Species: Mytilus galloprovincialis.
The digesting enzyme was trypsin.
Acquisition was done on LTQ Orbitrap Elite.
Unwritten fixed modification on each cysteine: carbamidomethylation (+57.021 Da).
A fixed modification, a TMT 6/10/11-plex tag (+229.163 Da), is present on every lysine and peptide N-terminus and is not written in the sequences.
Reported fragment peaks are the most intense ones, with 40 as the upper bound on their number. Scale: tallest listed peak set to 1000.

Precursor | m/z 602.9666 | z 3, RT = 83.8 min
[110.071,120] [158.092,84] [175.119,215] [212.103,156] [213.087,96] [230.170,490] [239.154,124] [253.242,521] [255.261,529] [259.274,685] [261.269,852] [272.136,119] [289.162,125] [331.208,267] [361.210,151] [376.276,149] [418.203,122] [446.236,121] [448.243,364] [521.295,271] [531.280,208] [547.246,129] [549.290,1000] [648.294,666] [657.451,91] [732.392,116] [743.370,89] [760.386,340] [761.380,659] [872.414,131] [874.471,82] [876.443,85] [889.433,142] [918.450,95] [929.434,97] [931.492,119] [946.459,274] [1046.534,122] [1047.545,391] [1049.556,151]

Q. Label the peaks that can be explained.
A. y1 +R 175.119; y2 +N 289.162; y3 +E 418.203; y4 +E 547.246; y5 +T 648.294; y6 +L 761.380; y7 +Q 889.433; y8 +G 946.459; b1 +M 361.210; b2 +S 448.243; b3 +T 549.290; b5 +PN 760.386; b7 +TG 918.450; y1-17 158.092; y2-17 272.136; y7-17 872.414; y8-17 929.434; b3-18 531.280; a3 521.295; a5 732.392; internal PN 212.103; cleaved tag 230.170

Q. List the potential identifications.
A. MSTPNTGQLTEENR (prob. 0.99)

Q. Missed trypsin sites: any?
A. None were missed.